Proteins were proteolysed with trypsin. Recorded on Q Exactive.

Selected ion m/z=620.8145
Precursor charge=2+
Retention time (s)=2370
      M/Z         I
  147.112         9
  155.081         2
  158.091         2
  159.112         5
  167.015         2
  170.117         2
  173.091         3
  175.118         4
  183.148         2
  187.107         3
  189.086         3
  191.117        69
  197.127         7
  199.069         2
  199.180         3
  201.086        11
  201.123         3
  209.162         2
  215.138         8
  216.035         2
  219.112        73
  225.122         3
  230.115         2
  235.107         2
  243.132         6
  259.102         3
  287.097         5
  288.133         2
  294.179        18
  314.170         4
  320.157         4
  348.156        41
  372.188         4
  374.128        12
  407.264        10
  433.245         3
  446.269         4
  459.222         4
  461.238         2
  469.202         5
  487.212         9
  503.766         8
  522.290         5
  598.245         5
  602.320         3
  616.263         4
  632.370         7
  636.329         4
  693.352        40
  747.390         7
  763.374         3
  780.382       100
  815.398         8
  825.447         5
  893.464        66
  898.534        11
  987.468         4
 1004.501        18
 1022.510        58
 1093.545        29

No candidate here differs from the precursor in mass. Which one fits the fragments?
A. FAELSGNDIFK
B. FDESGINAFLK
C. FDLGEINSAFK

Choice A, FAELSGNDIFK. The matched b and y ions number 13 for A, 3 for B and 3 for C.

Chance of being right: 0.99
Fragment ions: 147.112 y1; 173.091 int AE-CO; 191.117 a2; 201.086 int AE; 201.123 int LS; 215.138 int EL-CO; 219.112 b2; 225.122 int EL-H2O; 243.132 int EL; 259.102 int SGN; 287.097 int GND; 294.179 y2; 314.170 int AEL; 320.157 a3; 348.156 b3; 372.188 int LSGN; 374.128 int SGND; 407.264 y3; 433.245 a4; 461.238 b4; 522.290 y4; 636.329 y5; 693.352 y6; 780.382 y7; 893.464 y8; 1004.501 y9-H2O; 1022.510 y9; 1093.545 y10